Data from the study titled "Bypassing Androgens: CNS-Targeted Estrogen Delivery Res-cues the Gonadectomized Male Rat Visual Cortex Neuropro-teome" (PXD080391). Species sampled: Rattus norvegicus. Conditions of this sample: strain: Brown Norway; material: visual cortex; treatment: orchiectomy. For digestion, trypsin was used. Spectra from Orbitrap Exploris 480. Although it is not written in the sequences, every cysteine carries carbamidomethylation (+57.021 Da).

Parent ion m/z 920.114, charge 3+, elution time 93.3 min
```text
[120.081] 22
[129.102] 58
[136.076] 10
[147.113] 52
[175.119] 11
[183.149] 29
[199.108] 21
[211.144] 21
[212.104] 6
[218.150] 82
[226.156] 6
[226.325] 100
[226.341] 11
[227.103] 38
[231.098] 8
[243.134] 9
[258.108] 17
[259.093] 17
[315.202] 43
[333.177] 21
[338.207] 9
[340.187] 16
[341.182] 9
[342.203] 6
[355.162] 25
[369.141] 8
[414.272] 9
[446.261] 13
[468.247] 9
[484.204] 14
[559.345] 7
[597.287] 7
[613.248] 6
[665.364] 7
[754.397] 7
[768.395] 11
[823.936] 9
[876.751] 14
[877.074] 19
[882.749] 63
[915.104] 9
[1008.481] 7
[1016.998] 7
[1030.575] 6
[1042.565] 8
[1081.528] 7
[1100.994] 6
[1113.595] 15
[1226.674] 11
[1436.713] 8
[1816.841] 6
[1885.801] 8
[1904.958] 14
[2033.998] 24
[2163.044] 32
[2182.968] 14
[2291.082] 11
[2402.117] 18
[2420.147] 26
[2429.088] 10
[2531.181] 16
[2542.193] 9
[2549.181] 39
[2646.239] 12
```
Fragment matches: y1-18 129.102, y1 147.113, a2 183.149, b2 211.144, y2 218.150, y3 333.177, b3 340.187, int(LLD) 342.203, int(PEQ) 355.162, y4 446.261, b4 468.247, int(PEQE) 484.204, y5 559.345, b5 597.287, int(PEQEE) 613.248, y17-17^2 1008.481, y17^2 1016.998, y18^2 1081.528, b18-17 2182.968, y19 2291.082, y20-17 2402.117
Best candidate: LPEQEEEEEEEEERVLTTLLDAK, probable
Elemental formula: C116H188N28O49 | Calculated monoisotopic mass: 2757.3080 Da | Backbone bonds with an ion: 10 of 22 | Organism: Rattus norvegicus | Observed mass: 2757.320 Da | Stretches of unproven order: L1-P2, E7-T18